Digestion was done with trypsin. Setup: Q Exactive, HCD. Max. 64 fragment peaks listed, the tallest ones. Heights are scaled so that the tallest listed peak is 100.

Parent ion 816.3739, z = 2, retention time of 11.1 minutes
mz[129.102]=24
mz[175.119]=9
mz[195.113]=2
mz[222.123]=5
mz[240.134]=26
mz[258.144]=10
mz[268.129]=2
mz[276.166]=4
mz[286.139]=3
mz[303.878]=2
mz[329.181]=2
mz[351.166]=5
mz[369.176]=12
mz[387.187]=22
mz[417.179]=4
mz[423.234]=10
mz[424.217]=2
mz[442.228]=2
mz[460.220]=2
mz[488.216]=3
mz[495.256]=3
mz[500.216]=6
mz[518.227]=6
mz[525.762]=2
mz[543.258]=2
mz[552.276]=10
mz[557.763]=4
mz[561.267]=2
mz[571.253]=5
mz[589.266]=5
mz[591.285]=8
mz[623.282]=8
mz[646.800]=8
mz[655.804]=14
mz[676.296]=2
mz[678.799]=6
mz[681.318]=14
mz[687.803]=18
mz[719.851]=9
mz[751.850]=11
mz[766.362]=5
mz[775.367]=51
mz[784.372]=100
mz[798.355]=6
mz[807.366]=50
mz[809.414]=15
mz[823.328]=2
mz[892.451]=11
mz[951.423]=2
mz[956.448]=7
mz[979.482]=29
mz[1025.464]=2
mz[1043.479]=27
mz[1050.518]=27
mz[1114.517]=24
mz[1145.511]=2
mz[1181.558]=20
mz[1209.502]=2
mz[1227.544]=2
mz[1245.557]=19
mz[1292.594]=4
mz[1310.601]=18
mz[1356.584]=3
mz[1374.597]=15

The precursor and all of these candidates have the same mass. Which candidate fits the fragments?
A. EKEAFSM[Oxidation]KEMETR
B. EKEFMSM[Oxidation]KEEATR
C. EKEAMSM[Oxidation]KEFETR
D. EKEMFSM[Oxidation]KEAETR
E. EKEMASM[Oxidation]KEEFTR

E, which is EKEMASM[Oxidation]KEEFTR. Count of matched b and y ions: 12 for A, 11 for B, 21 for C, 15 for D and 25 for E.

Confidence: 99%
Peak labels: 175.119 -> y1+ +R; 276.166 -> y2+ +T; 423.234 -> y3+ +F; 552.276 -> y4+ +E; 681.318 -> y5+ +E; 809.414 -> y6+ +K; 956.448 -> y7+ +M[Oxidation]; 1043.479 -> y8+ +S; 1114.517 -> y9+ +A; 557.763 -> y9++; 1245.557 -> y10+ +M; 623.282 -> y10++; 1374.597 -> y11+ +E; 687.803 -> y11++; 751.850 -> y12++ +K; 258.144 -> b2+ +EK; 387.187 -> b3+ +E; 518.227 -> b4+ +M; 589.266 -> b5+ +A; 676.296 -> b6+ +S; 823.328 -> b7+ +M[Oxidation]; 951.423 -> b8+ +K; 1209.502 -> b10+ +EE; 1356.584 -> b11+ +F; 678.799 -> b11++; 892.451 -> y7-CH4SO+; 979.482 -> y8-CH4SO+; 1025.464 -> y8-H2O+; 1050.518 -> y9-CH4SO+; 525.762 -> y9-CH4SO++; 1181.558 -> y10-CH4SO+; 1227.544 -> y10-H2O+; 591.285 -> y10-CH4SO++; 1310.601 -> y11-CH4SO+; 655.804 -> y11-CH4SO++; 719.851 -> y12-CH4SO++; 240.134 -> b2-H2O+; 369.176 -> b3-H2O+; 500.216 -> b4-H2O+; 571.253 -> b5-H2O+; 1145.511 -> b10-CH4SO+; 561.267 -> a5+; 784.372 -> parent-CH4SO++; 807.366 -> parent-H2O++; 460.220 -> internal KEMA